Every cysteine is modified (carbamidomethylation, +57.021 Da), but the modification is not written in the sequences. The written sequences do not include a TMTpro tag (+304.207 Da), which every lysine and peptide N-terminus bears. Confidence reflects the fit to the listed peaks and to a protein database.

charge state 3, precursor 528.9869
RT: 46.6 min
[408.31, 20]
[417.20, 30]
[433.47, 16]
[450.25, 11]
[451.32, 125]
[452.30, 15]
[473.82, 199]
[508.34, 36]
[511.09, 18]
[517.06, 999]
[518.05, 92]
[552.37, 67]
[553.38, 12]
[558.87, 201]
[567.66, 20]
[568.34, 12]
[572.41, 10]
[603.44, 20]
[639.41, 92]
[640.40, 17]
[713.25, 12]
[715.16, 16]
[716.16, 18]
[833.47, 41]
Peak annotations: b6-H2O 2+ (408.31); b6 2+ (417.20); y1 (451.32); y1 13C (452.30); b7 2+ (473.82); b8-H2O 2+ (508.34); b8 2+ (517.06); y2 (552.37); y2 13C (553.38); b9-H2O 2+ (558.87); y3 (639.41); y3 13C (640.40); b6 (833.47)
Proposed peptides:
#1 AALESGISTK (strong, 90%)
Modifications: only the fixed ones; Mass error: +0.6 ppm; Bonds covered: 4 of 9; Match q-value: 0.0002; Organism: Homo sapiens; Neutral mass: 1583.939 Da

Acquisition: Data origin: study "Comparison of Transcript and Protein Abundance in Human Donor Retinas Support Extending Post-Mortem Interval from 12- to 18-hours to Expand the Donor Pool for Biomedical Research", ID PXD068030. Origin (species): Homo sapiens. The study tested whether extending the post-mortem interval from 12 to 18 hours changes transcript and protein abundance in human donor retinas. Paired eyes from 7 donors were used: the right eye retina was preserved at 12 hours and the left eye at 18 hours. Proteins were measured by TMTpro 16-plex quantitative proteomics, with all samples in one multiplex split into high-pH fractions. The sample: material: retina (macular punch inferior to fovea); mixed in multiplex: post-mortem interval 12 h and 18 h, 7 donors; fraction: high pH fraction 27% acetonitrile. Protease: trypsin. Recorded with CID fragmentation (instrument: Orbitrap Eclipse). MS2 resolution: low (0.5 m/z tolerance).